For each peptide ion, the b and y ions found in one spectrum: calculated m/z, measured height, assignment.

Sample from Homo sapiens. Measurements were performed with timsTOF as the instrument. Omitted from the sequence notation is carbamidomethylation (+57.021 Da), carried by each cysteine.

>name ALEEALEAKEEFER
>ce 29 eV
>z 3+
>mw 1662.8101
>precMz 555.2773
n	m/z (Th)	Rel. Int.	Ion
1	304.162	21	y2
2	314.171	36	b3
3	443.214	28	b4
4	451.230	35	y3
5	454.727	60	y7 2+
6	514.251	38	b5
7	519.249	44	y8 2+
8	575.791	85	y9 2+
9	580.273	27	y4
10	607.301	34	b11 2+
11	611.309	60	y10 2+
12	675.830	56	y11 2+
13	709.315	37	y5
14	740.352	100	y12 2+
15	756.377	27	b7
16	796.894	61	y13 2+
17	837.410	99	y6
18	908.447	39	y7
19	1037.490	47	y8
20	1150.574	48	y9
21	1221.611	5	y10

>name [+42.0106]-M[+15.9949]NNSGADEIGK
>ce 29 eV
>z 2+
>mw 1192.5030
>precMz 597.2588
n	m/z (Th)	Rel. Int.	Ion
1	317.218	60	y3
2	418.139	40	b3
3	446.261	45	y4
4	505.171	37	b4
5	561.288	15	y5
6	632.325	49	y6
7	689.346	62	y7
8	776.378	100	y8
9	877.299	46	b8
10	890.421	36	y9
11	990.383	6	b9
12	1004.464	56	y10

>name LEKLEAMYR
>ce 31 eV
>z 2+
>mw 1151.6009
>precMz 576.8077
n	m/z (Th)	Rel. Int.	Ion
1	338.182	62	y2
2	540.260	100	y4
3	669.302	56	y5
4	782.387	53	y6
5	910.482	41	y7
6	1039.524	80	y8

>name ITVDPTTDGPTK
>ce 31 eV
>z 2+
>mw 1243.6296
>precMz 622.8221
n	m/z (Th)	Rel. Int.	Ion
1	402.235	56	y4
2	429.234	100	b4
3	517.262	71	y5
4	719.357	52	y7
5	816.410	66	y8
6	843.409	37	b8
7	931.437	30	y9
8	1030.505	34	y10
9	1131.553	22	y11

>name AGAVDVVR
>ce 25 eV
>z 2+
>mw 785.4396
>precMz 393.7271
n	m/z (Th)	Rel. Int.	Ion
1	373.256	57	y3
2	488.283	60	y4
3	587.351	100	y5
4	658.388	68	y6
5	715.410	85	y7

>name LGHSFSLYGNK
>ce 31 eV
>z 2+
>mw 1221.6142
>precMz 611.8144
n	m/z (Th)	Rel. Int.	Ion
1	318.177	56	y3
2	481.241	50	y4
3	594.325	83	y5
4	681.357	78	y6
5	742.388	46	b7
6	828.425	66	y7
7	905.452	80	b8
8	915.457	59	y8
9	962.473	100	b9
10	1109.537	27	y10

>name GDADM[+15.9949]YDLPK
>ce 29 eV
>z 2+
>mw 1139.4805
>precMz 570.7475
n	m/z (Th)	Rel. Int.	Ion
1	244.166	59	y2
2	357.250	32	y3
3	359.120	45	b4
4	472.277	39	y4
5	506.155	55	b5
6	635.340	48	y5
7	669.218	27	b6
8	782.375	100	y6
9	784.245	30	b7
10	897.329	40	b8
11	897.402	80	y7
12	968.439	55	y8

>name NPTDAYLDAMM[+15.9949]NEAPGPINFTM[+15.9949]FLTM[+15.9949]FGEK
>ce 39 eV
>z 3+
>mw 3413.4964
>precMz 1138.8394
n	m/z (Th)	Rel. Int.	Ion
1	499.215	37	b5
2	618.786	100	y10 2+
3	662.278	46	b6
4	728.328	53	y6
5	775.362	76	b7
6	890.389	42	b8
7	931.447	78	y16 2+
8	966.965	91	y17 2+
9	988.481	53	y8
10	1135.516	39	y9
11	1162.026	64	y20 2+
12	1227.546	77	y21 2+
13	1236.564	56	y10
14	1383.632	25	y11
15	1553.625	42	b14